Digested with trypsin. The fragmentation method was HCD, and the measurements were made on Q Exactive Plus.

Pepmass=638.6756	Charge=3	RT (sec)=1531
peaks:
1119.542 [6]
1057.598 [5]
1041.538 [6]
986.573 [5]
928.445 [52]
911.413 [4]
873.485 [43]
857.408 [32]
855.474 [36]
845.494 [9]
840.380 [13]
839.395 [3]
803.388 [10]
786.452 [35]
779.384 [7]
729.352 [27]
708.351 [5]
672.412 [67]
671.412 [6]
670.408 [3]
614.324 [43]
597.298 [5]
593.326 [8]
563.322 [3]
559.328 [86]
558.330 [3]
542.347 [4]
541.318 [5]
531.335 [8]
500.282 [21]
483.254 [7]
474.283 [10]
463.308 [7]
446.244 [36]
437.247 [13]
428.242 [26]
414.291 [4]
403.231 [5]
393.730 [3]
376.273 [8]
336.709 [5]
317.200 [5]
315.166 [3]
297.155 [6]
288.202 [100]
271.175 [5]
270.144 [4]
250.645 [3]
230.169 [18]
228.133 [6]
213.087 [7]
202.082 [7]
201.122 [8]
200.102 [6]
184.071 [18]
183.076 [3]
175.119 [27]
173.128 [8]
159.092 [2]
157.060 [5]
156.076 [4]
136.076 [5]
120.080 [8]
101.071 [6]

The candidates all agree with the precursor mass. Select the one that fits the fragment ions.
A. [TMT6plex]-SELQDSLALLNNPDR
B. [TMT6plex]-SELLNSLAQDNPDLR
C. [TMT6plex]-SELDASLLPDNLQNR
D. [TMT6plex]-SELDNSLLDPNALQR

B, sequence [TMT6plex]-SELLNSLAQDNPDLR. Matched b and y ions: 5 for A, 18 for B, 4 for C and 4 for D.

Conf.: very strong, 99%
Peak assignments: y2 288.202; b3 559.328; b4 672.412; y8 928.445; b6 873.485; y5 614.324; b6-18 855.474; b2 446.244; b5 786.452; y7 857.408; y6 729.352; y1 175.119; y4 500.282; tag ion 230.169; int(NS-18) 184.071; y7-17 840.380; a6 845.494; a3 531.335; int(SL-28) 173.128; int(SL) 201.122; int(PD) 213.087; int(NS) 202.082; y4-17 483.254; int(LN) 228.133; int(AQ) 200.102; y9 1041.538; int(LNS-18) 297.155; imm. Q 101.071; y5-17 597.298; y2-17 271.175; b3-18 541.318; b7 986.573; b8 1057.598; y3 403.231; b1 317.200; y8-17 911.413; y7-18 839.395; int(LNS) 315.166; y4^2 250.645